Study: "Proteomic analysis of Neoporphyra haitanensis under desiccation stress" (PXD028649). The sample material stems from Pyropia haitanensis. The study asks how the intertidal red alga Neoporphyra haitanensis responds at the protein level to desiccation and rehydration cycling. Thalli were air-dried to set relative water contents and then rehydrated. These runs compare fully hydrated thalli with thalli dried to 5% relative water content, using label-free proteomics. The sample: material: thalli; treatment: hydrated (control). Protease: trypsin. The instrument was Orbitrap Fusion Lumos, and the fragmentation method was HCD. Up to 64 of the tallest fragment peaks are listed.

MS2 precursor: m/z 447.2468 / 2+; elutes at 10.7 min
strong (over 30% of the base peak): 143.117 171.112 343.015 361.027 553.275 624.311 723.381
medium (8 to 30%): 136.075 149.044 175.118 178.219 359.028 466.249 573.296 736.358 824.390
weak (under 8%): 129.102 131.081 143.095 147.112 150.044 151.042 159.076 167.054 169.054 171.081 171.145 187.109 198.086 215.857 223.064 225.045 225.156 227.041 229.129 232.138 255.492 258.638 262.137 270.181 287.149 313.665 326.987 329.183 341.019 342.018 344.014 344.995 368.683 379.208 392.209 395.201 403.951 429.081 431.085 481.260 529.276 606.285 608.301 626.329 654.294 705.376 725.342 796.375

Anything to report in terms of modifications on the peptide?
None.

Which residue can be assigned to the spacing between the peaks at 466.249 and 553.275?
A residue mass of 87.032, that of serine (S), matches the observed gap of 87.026.

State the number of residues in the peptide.
Number of residues: 9.

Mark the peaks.
y1 +R 175.118; y4 +GYA 466.249; y5 +S 553.275; y6 +A 624.311; y7 +V 723.381; b2 +AV 171.112; b3 +V 270.181; y2-NH3 229.129; y7-H2O 705.376; a2 143.117; internal AS-CO 131.081; internal AS 159.076; imm. Y 136.075

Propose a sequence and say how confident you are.
AVVASGYAR 95%

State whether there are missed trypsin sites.
It has none.